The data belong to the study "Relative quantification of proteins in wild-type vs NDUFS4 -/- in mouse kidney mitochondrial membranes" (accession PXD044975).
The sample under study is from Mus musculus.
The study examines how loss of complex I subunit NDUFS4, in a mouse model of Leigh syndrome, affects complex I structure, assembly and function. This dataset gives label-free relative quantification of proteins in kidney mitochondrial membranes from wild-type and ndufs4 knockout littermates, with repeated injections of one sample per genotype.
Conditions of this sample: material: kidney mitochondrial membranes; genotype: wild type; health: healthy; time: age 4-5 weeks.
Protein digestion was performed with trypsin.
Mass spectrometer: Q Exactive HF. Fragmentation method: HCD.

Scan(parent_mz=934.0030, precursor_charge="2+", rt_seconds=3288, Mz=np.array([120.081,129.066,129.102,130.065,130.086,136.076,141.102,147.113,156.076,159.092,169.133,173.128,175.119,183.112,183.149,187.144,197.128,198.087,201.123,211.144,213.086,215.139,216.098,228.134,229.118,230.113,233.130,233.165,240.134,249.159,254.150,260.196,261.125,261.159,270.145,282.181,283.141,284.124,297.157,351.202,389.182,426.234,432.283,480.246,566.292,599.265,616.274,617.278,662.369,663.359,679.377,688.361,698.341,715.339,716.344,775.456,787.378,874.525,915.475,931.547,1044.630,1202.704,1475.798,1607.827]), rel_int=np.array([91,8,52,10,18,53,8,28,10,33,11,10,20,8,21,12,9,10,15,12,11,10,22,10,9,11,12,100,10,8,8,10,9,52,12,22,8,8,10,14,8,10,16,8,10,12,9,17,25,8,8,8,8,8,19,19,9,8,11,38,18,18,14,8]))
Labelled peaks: {"y1 +K": 147.113, "y2 +I": 260.196, "y4 +AT": 432.283, "y6 +TE": 662.369, "y7 +I": 775.456, "y8 +V": 874.525, "y9 +G": 931.547, "y10 +L": 1044.630, "y12 +GT": 1202.704, "y15 +GSE": 1475.798, "b2 +FI": 261.159, "y1-H2O": 129.102, "y1-NH3": 130.086, "a2": 233.165, "internal TL-CO": 187.144, "internal TL-H2O": 197.128, "internal TL": 215.139, "imm F": 120.081}
Best match: FIMGSEGTLGVITEATIK - fairly high, 90%
PTMs: none
Molecular formula: C83H139N19O27S
Share of listed intensity explained: 48%
Organism: Mus musculus
Observed mass: 1865.991 Da
Order not fixed by the main ion series: F1-I2, G4-E6, G7-T8, T13-E14, A15-T16